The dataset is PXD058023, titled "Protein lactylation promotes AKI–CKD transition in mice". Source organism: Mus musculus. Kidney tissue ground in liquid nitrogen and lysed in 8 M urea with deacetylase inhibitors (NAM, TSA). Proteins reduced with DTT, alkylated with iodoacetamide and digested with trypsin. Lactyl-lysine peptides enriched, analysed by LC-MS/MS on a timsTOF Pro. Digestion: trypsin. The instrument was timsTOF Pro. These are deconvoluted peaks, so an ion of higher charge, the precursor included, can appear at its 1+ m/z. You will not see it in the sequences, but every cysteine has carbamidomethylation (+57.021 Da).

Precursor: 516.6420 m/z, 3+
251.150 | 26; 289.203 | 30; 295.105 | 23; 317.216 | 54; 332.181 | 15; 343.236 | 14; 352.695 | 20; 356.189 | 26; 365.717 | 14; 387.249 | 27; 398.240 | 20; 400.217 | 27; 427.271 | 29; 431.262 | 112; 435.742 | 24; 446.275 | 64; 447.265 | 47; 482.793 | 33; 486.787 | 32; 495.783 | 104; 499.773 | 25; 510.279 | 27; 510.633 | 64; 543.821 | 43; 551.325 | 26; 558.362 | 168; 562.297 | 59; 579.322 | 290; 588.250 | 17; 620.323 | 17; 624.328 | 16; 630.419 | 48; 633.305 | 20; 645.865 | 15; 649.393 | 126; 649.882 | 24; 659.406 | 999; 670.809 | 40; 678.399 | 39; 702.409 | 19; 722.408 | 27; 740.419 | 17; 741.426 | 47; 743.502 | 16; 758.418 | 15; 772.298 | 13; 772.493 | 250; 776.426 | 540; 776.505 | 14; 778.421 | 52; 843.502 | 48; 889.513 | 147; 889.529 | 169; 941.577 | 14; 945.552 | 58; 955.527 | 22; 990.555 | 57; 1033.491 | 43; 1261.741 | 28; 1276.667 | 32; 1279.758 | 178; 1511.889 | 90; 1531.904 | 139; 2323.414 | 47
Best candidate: IHPVDK(+86.04)LTIQGLK
P(correct): 90%
Modified residues: hydroxyisobutyrylation on K6
Calculated monoisotopic mass: 1546.9083 Da
Species: Mus musculus
Measured neutral mass: 1546.904 Da
What each peak is:
b(2) 251.150
y(3) 317.216
internal-TIQG 400.217
b(4) 447.265
b(8)²⁺ 495.783
precursor-H2O³⁺ 510.633
b(9)-NH3²⁺ 543.821
y(9)²⁺ 551.325
y(5) 558.362
b(5) 562.297
y(11)²⁺ 649.393
y(6) 659.406
internal-PVDK(+86.04)LT 740.419
b(6)-H2O 758.418
y(7) 772.493
b(6) 776.426
b(7) 889.513
b(8) 990.555
y(11)-H2O 1279.758